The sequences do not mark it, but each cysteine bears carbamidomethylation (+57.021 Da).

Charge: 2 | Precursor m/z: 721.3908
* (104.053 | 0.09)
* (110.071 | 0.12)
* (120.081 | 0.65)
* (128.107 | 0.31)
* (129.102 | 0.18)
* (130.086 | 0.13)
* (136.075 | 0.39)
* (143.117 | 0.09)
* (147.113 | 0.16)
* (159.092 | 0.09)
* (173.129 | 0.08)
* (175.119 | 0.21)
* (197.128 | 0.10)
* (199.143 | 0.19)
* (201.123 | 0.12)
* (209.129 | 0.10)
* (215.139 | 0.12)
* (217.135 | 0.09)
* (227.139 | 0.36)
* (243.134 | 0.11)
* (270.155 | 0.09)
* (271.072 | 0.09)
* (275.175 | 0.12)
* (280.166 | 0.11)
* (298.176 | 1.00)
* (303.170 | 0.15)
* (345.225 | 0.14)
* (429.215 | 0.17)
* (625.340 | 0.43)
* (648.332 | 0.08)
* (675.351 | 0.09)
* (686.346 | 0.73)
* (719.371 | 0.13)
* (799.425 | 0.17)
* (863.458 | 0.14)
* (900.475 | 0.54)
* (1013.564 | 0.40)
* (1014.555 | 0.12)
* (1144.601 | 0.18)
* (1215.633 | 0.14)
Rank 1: [Acetyl]-LAAMLTLPEDVAR
Certainty: moderate
Neutral mass: 1440.767 Da
Ion assignments:
| m/z | ion |
|---|---|
| 298.176 | b3 |
| 686.346 | y6 |
| 900.475 | y8 |
| 625.340 | b6-H2O |
| 1013.564 | y9 |
| 227.139 | b2 |
| 128.107 | a1 |
| 175.119 | y1 |
| 199.143 | a2 |
| 1144.601 | y10 |
| 429.215 | b4 |
| 799.425 | y7 |
| 1215.633 | y11 |
| 345.225 | y3 |
| 215.139 | LT internal |
| 280.166 | b3-H2O |
| 197.128 | LT-H2O internal |
| 209.129 | b2-H2O |
| 104.053 | imm(M) |

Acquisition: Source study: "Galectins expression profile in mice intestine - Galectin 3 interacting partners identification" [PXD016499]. This one is from Mus musculus. The sample: strain: C57BL/6; material: jejunum enterocytes. The enzyme used for digestion was trypsin. Fragmentation type: HCD.